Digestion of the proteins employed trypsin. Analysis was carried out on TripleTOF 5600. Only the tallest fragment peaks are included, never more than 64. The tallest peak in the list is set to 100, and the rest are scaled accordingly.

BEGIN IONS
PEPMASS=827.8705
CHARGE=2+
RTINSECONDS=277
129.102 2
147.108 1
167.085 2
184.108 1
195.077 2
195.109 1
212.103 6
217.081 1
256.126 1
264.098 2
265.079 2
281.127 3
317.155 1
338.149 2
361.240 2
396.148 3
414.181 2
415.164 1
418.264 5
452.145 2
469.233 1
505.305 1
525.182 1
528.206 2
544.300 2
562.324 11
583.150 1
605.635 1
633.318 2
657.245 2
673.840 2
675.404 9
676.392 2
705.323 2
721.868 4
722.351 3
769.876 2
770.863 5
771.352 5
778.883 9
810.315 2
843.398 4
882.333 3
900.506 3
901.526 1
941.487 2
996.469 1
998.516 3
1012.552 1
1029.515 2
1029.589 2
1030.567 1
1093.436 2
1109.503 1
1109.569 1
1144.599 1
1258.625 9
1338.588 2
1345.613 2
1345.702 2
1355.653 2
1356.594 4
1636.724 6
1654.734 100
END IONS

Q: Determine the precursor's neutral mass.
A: Applying (m/z − 1.00728) × 2 yields 1653.726 Da.

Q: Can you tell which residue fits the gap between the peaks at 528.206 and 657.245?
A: Taking the difference yields 129.039, in agreement with glutamate (E), residue mass 129.043.

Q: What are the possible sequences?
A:
* NPSGGDEGS(ph)VLGSGTLK [confident]

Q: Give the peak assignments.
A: y1-H2O (129.102) | a2 (184.108) | b2-NH3 (195.077) | b2 (212.103) | b3-H2O (281.127) | b4-H2O (338.149) | y3 (361.240) | b5-NH3 (396.148) | y4 (418.264) | y5 (505.305) | b6 (528.206) | y6-H2O (544.300) | y6 (562.324) | b7 (657.245) | y7 (675.404) | y16-H3PO4++ (721.868) | y16++ (770.863) | parent-H3PO4++ (778.883) | y10-H3PO4 (900.506) | y9 (941.487) | b11 (1093.436) | y11-H2O (1109.503) | y12-H3PO4 (1144.599) | y14-H3PO4 (1258.625) | y14-H2O (1338.588) | y14 (1356.594) | parent (1654.734)